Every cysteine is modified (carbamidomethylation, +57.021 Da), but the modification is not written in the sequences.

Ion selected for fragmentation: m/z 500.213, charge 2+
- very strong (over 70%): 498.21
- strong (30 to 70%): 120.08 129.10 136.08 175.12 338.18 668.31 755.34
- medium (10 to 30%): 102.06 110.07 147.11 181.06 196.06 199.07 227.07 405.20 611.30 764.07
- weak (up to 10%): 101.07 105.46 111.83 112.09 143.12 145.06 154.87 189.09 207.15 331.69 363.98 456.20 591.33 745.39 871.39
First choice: EDSGICYR - near certain
PTMs: only the fixed ones
Formula: C40H62N12O16S
Theoretical neutral mass: 998.4127 Da
Share of listed intensity explained: 55%
Species: Mus musculus
Observed mass: 998.411 Da
Residues whose order the peaks leave open: E1-D2
Peak labels: a1+ 102.06, immonium R-NH3 112.09, immonium Y 136.08, int. SG 145.06, y1+ 175.12, b2-H2O+ 227.07, y2+ 338.18, y3+ 498.21, y4+ 611.30, y5+ 668.31, y6+ 755.34

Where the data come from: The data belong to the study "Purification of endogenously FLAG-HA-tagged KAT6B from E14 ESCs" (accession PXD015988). The analysed material came from Mus musculus. The sample: strain: E14 embryonic stem cells; material: nuclear extract; genotype: endogenous N-terminal FLAG-HA-tagged Kat6b; treatment: FLAG affinity purification, bait KAT6B; extract: anti-FLAG pull-down eluate, in-gel trypsin digest. Protease for the digest: trypsin. Recorded with HCD fragmentation (instrument: Orbitrap Fusion Lumos).